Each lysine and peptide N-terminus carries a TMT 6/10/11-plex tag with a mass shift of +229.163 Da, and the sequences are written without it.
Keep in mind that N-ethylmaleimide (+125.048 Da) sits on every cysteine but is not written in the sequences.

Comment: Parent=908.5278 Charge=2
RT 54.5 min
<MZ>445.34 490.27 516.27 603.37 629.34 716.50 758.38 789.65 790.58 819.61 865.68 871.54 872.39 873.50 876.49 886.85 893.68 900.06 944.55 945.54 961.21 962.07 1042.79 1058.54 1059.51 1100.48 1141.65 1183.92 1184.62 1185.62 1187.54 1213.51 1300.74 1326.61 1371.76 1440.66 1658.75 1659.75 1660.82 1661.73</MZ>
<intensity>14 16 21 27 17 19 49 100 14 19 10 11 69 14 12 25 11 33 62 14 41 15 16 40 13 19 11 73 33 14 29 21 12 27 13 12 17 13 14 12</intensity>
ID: SGAALENPMLLNK, high, 99%
Modifications: only the fixed ones; Formula: C74[13C]8H140N18[15N]2O23S; Calculated monoisotopic mass: 1815.0330 Da; From protein: Ubiquitin-like modifier-activating enzyme ATG7 (Atg7, Q9D906); Residues: 114-126; Protein's organism: Mus musculus; Precursor neutral mass: 1815.041 Da
Fragment annotation: y2 +NK (490.27); y3 +L (603.37); y4 +L (716.50); y6 +PM (944.55); y7 +N (1058.54); y8 +E (1187.54); y9 +L (1300.74); y10 +A (1371.76); b3 +SGA (445.34); b4 +A (516.27); b5 +L (629.34); b6 +E (758.38); b7 +N (872.39); b9 +PM (1100.48); b10 +L (1213.51); b11 +L (1326.61); b12 +N (1440.66); b7 13C (873.50); y6 13C (945.54); y7 13C (1059.51)

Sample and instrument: This one is from Mus musculus. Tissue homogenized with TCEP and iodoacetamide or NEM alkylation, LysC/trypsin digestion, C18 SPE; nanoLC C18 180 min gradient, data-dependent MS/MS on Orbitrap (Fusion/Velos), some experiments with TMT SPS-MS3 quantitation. The digesting enzyme was trypsin. Which instrument and fragmentation? LTQ Orbitrap Velos and CID. The fragment scans are low resolution (about ±0.5 m/z).